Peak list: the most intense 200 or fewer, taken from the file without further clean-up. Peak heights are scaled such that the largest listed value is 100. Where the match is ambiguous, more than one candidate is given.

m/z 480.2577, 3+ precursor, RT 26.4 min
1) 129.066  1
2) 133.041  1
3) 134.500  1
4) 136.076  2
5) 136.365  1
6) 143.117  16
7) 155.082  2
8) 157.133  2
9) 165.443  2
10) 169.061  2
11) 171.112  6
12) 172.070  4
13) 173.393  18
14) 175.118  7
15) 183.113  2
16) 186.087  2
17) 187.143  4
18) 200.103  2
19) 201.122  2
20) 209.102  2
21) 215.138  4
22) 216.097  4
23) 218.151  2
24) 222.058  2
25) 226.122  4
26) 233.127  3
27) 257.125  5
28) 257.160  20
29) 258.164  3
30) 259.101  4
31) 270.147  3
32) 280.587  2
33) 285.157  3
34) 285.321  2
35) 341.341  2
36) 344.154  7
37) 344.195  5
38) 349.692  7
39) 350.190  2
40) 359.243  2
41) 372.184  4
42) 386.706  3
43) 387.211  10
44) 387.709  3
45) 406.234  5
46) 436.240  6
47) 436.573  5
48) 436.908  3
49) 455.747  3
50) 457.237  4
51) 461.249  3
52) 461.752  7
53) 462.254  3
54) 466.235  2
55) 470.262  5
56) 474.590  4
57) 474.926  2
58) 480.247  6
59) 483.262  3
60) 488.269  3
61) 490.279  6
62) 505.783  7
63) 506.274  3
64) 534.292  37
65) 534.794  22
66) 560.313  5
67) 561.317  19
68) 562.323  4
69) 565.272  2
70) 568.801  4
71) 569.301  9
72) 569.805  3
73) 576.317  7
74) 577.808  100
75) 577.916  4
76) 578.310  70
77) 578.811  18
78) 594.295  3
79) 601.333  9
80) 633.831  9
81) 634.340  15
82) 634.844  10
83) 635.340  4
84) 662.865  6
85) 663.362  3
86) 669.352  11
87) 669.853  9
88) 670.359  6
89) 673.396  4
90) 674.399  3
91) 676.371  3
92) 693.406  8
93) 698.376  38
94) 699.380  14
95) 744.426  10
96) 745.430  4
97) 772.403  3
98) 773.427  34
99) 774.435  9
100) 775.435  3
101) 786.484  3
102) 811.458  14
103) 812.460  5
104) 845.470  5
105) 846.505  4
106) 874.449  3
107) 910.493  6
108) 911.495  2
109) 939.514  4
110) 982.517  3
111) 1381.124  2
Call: GGGLSGAQIHAMALR
Reliability: near certain
Calculated monoisotopic mass: 1437.7511 Da | Error: +0.1 ppm | Explained intensity: 65% | Bond coverage: 13 of 14 | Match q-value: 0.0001 | Organism: Ferrimicrobium acidiphilum | Observed mass: 1437.751 Da | Residues the ladder does not order: A13-L14
Explained peaks: GA internal at 129.066; GL-CO internal at 143.117; GL internal at 171.112; b(3) at 172.070; y(1) at 175.118; LS-H2O internal at 183.113; AQ internal at 200.103; LS internal at 201.122; HA internal at 209.102; SGA internal at 216.097; GAQ internal at 257.125; a(4) at 257.160; a(4)+i at 258.164; b(4) at 285.157; SGAQ internal at 344.154; a(5) at 344.195; y(6)²⁺ at 349.692; y(6)²⁺+i at 350.190; y(3) at 359.243; b(5) at 372.184; y(7)²⁺ at 406.234; y(14)³⁺ at 461.249; y(8)-NH3²⁺ at 461.752; y(8)-NH3²⁺+i at 462.254; b(11)-H2O²⁺ at 466.235; y(8)²⁺ at 470.262; precursor-NH3³⁺ at 474.590; precursor-NH3³⁺+i at 474.926; y(4) at 490.279; y(9)²⁺ at 505.783; y(10)²⁺ at 534.292; y(10)²⁺+i at 534.794; y(5) at 561.317; y(5)+i at 562.323; y(11)-H2O²⁺ at 568.801; y(11)-NH3²⁺ at 569.301; y(11)-NH3²⁺+i at 569.805; y(11)²⁺ at 577.808; y(11)²⁺+i at 578.310; y(11)²⁺+2i at 578.811; y(12)²⁺ at 634.340; y(12)²⁺+i at 634.844; y(12)²⁺+2i at 635.340; y(13)²⁺ at 662.865; y(13)²⁺+i at 663.362; y(6) at 698.376; y(6)+i at 699.380; y(7) at 811.458; y(7)+i at 812.460; y(8) at 939.514

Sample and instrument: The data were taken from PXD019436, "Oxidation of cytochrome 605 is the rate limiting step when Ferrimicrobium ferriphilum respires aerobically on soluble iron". Source organism: Ferrimicrobium acidiphilum DSM 19497. Sample details: run type: fraction series; strain: DSM 19497; material: cells; fraction: basic reverse phase fraction 10. The protease used was trypsin. The fragmentation method was HCD, and the measurements were made on Orbitrap Fusion.